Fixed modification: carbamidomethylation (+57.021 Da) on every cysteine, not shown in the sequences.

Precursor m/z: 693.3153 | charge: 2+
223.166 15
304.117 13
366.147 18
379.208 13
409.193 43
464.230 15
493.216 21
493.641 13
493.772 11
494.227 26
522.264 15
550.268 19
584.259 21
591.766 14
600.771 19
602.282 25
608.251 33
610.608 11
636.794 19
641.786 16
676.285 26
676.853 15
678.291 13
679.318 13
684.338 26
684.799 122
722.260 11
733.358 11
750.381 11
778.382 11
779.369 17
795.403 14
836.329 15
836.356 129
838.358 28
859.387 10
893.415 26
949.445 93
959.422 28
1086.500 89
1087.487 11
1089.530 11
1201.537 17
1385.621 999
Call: NANHIEVDCSAR, 0.99
Calculated mass: 1384.6154 Da | Intensity explained: 75% | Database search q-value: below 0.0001
Fragment annotation: 493.216 y4; 608.251 y5; 836.356 y7; 949.445 y8; 1086.500 y9; 600.771 y10^2; 550.268 b5; 679.318 b6; 778.382 b7; 893.415 b8; 591.766 y10-18^2; 684.799 precursor-17^2; 1385.621 precursor

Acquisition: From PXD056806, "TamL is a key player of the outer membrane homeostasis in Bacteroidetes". Species: Flavobacterium johnsoniae. Sample details: medium: CYE medium. The enzyme used for digestion was trypsin. For these measurements the instrument was timsTOF Pro.